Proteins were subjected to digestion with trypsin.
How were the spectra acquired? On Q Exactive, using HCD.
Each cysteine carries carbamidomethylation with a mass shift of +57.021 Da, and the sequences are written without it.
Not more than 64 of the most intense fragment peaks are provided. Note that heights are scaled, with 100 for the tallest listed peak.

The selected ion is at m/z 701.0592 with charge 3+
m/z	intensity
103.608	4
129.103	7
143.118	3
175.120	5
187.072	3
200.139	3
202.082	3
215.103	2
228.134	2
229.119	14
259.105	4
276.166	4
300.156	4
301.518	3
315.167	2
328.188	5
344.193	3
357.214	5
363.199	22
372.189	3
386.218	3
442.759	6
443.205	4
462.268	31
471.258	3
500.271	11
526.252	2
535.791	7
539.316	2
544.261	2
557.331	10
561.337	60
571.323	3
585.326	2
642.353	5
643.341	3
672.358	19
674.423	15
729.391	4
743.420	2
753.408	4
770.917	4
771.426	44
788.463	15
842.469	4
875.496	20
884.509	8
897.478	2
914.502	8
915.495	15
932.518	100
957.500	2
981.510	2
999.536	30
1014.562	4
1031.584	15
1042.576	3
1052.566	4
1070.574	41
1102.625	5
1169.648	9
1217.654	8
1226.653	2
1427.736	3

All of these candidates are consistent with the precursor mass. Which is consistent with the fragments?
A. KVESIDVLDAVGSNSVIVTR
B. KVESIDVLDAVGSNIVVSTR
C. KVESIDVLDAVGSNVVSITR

The answer is B.

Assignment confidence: 90%
Matched peaks: {"y(1)": 175.120, "int DA": 187.072, "int NI-CO": 200.139, "int SN": 202.082, "int DV": 215.103, "int NI": 228.134, "int VE": 229.119, "int GSN": 259.105, "y(2)": 276.166, "int LDA": 300.156, "int SNI": 315.167, "int IDV": 328.188, "b(3)": 357.214, "y(3)": 363.199, "int GSNI": 372.189, "b(7)(2+)": 386.218, "b(8)(2+)": 442.759, "y(4)": 462.268, "b(9)(2+)": 500.271, "b(10)(2+)": 535.791, "b(5)-H2O": 539.316, "b(5)": 557.331, "y(5)": 561.337, "b(11)(2+)": 585.326, "b(6)": 672.358, "y(6)": 674.423, "b(7)-H2O": 753.408, "b(15)(2+)": 770.917, "b(7)": 771.426, "y(7)": 788.463, "y(8)": 875.496, "b(8)": 884.509, "y(9)-H2O": 914.502, "y(9)-NH3": 915.495, "y(9)": 932.518, "b(9)": 999.536, "y(10)-NH3": 1014.562, "y(10)": 1031.584, "a(10)": 1042.576, "b(10)-H2O": 1052.566, "b(10)": 1070.574, "y(11)": 1102.625, "b(11)": 1169.648, "y(12)": 1217.654, "b(14)": 1427.736}